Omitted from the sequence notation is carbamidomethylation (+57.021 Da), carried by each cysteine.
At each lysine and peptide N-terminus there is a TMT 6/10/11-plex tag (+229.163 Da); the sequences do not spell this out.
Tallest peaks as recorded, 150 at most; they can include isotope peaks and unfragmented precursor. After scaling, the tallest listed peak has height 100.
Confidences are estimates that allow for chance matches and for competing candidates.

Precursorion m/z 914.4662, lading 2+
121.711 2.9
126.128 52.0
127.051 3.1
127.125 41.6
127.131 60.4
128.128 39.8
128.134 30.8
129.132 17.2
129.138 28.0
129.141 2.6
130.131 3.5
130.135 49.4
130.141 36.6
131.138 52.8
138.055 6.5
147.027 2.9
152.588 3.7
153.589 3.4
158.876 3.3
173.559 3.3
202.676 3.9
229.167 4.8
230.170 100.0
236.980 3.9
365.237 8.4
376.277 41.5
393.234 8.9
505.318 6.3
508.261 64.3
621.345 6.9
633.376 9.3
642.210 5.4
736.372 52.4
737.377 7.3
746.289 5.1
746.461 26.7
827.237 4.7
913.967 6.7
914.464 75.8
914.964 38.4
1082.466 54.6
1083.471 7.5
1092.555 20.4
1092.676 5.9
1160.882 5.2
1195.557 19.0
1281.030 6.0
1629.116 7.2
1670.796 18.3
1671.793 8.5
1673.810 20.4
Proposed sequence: YDLDACDIQEK, 99%
Modified residues: only the fixed ones
Theoretical neutral mass: 1826.9126 Da
Precursor mass error: +2.9 ppm
Share of listed intensity explained: 88%
Backbone bonds with an ion: 8 of 10
Source protein: Cyclin-G-associated kinase (GAK, O14976)
Precursor neutral mass: 1826.918 Da
What each peak is: {"230.170": "tag ion", "914.464": "precursor²⁺", "508.261": "b2", "127.131": "reporter ion", "1082.466": "b7", "131.138": "reporter ion", "736.372": "b4", "126.128": "reporter ion", "130.135": "reporter ion", "127.125": "reporter ion", "376.277": "y1", "128.128": "reporter ion", "914.964": "precursor²⁺+i", "130.141": "reporter ion", "128.134": "reporter ion", "129.138": "reporter ion", "746.461": "y4", "1092.555": "y7", "1195.557": "b8", "129.132": "reporter ion", "633.376": "y3", "393.234": "b1", "365.237": "a1", "1083.471": "b7+i", "737.377": "b4+i", "621.345": "b3", "505.318": "y2", "130.131": "reporter ion", "129.141": "reporter ion"}

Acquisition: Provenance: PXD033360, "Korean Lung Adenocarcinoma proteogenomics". Source organism: Homo sapiens. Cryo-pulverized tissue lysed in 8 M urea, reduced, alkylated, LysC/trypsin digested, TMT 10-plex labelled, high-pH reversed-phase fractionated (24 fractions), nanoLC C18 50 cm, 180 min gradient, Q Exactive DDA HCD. Experimental condition: material: lung tissue; clinical group: never-smoker lung adenocarcinoma without EGFR or ALK alteration; extract: tryptic peptides, high-pH reversed-phase fraction, global proteome; fraction: 12. Peptides were generated by digestion with trypsin. Peptides were fragmented with HCD and the spectra were recorded on Q Exactive.